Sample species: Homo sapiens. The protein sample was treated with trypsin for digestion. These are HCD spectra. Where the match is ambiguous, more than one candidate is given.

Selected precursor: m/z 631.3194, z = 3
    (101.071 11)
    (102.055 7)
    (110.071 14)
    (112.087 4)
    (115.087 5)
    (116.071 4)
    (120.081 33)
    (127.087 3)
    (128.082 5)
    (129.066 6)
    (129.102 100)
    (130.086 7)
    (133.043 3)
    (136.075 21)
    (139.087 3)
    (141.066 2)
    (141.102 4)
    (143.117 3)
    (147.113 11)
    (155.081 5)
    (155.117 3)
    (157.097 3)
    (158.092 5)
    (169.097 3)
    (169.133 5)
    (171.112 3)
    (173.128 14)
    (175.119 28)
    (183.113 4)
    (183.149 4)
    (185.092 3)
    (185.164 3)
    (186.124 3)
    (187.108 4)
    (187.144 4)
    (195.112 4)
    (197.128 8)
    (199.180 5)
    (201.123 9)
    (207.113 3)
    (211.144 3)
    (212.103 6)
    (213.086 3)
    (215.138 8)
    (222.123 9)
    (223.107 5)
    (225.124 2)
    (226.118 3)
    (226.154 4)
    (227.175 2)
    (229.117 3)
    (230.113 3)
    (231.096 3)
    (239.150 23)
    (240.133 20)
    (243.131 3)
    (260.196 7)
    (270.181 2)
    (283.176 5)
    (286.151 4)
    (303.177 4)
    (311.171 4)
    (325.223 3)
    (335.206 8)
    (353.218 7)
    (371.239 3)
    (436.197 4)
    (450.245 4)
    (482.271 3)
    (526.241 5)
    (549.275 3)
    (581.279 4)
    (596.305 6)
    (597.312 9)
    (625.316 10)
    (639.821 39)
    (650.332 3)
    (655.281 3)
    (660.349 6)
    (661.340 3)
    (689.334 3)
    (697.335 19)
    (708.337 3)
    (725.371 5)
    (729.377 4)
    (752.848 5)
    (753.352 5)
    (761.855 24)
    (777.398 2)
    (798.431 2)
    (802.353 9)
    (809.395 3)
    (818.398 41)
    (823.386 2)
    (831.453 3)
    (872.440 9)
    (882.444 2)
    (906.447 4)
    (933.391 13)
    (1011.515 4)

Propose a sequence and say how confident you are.
QKLEDSYRFQFFQR
Estimated probability: 99%
Alternative assignments: none found

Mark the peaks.
101.071 a1
102.055 imm E
112.087 imm R-NH3
120.081 b2-H2O 2+
136.075 imm Y
158.092 y1-NH3
175.119 y1
215.138 LE-CO internal
225.124 LE-H2O internal
239.150 b2-H2O
240.133 b2-NH3
243.131 LE internal
286.151 y2-NH3
303.177 y2
353.218 b3-NH3
450.245 y3
596.305 y8 2+
597.312 y4
625.316 p-H2O 3+
639.821 y9 2+
697.335 y10 2+
725.371 y5
752.848 y11-H2O 2+
753.352 y11-H2O 2+ 13C
761.855 y11 2+
809.395 y12-H2O 2+
818.398 y12 2+
872.440 y6
882.444 y13 2+
1011.515 y7-NH3

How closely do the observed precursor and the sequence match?
The calculated m/z equals 631.3198; accordingly, the error equals -0.7 ppm.

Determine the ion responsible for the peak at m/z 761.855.
The peak at m/z 761.855 comes from y11 2+, that is, the last 11 residues (EDSYRFQFFQR), charge 2+.